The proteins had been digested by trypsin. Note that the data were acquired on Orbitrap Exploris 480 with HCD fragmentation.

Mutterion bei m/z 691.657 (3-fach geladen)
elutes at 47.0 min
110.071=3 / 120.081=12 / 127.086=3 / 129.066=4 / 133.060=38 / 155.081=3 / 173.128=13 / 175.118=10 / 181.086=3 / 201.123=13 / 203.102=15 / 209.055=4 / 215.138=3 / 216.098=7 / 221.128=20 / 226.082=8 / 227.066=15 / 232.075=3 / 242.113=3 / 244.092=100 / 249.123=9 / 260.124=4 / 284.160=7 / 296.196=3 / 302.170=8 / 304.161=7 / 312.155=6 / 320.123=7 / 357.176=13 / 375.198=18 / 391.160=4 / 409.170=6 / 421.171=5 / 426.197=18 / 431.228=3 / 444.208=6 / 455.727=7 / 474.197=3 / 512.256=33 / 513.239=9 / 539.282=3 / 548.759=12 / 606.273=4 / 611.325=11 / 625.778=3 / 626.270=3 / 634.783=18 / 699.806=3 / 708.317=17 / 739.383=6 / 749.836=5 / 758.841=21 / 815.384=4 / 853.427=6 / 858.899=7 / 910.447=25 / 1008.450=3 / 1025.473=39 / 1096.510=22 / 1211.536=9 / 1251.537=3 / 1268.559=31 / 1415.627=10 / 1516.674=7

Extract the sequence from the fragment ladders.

The precursor m/z of 691.657 at charge 3+ translates to a neutral mass of 2071.949 Da.

y series (read from the C-terminus; start 19.018, water plus a proton):
y1 175.118: +156.100 = R
y2 304.161: +129.043 = E
y3 375.198: +71.037 = A
y4 512.256: +137.058 = H
y5 611.325: +99.069 = V
y6 739.383: +128.058 = Q
y7 853.427: +114.044 = N
y8 910.447: +57.020 = G
y9 1025.473: +115.026 = D
y10 1096.510: +71.037 = A
y11 1211.536: +115.026 = D
y12 1268.559: +57.023 = G
y13 1415.627: +147.068 = F
y14 1516.674: +101.047 = T
From the last y ion to the whole peptide (MH+): 556.28 = a stretch that the mass alone does not identify

Take a proton (1.007) as the start and read the b series from the N-terminus:
b2 244.092: +243.085 = maybe D + Q, or E + N, or G + W; order not shown
b3 357.176: +113.084 = L/I
b4 444.208: +87.032 = S

b 444.208 plus y 1516.674 differs from the neutral mass plus two protons by 113.08 = L/I

That gives <243.085>LSLTFGDADGNQVHAER; these steps do not settle the rest. Leu and Ile weigh the same, so both are written L.

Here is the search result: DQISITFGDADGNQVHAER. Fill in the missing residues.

- DQ: calculated 243.086, observed 243.085
Peptide mass: 2071.956 Da (calculated).

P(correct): 99%
Peak labels: 175.12 y1 | 304.16 y2 | 375.20 y3 | 512.26 y4 | 611.33 y5 | 739.38 y6 | 853.43 y7 | 910.45 y8 | 455.73 y8^2 | 1025.47 y9 | 513.24 y9^2 | 1096.51 y10 | 548.76 y10^2 | 1211.54 y11 | 606.27 y11^2 | 1268.56 y12 | 634.78 y12^2 | 1415.63 y13 | 708.32 y13^2 | 1516.67 y14 | 758.84 y14^2 | 815.38 y15^2 | 858.90 y16^2 | 244.09 b2 | 357.18 b3 | 444.21 b4 | 1008.45 y9-NH3 | 1251.54 y12-NH3 | 625.78 y12-H2O^2 | 626.27 y12-NH3^2 | 699.81 y13-NH3^2 | 749.84 y14-H2O^2 | 226.08 b2-H2O | 227.07 b2-NH3 | 426.20 b4-H2O | 539.28 b5-H2O | 216.10 a2 | 173.13 int. IS-CO | 201.12 int. IS | 215.14 int. IT | 221.13 int. TF-CO | 249.12 int. TF | 284.16 int. SIT-H2O | 302.17 int. SIT | 320.12 int. FGD | 391.16 int. FGDA | 421.17 int. TFGD | 110.07 imm. H | 120.08 imm. F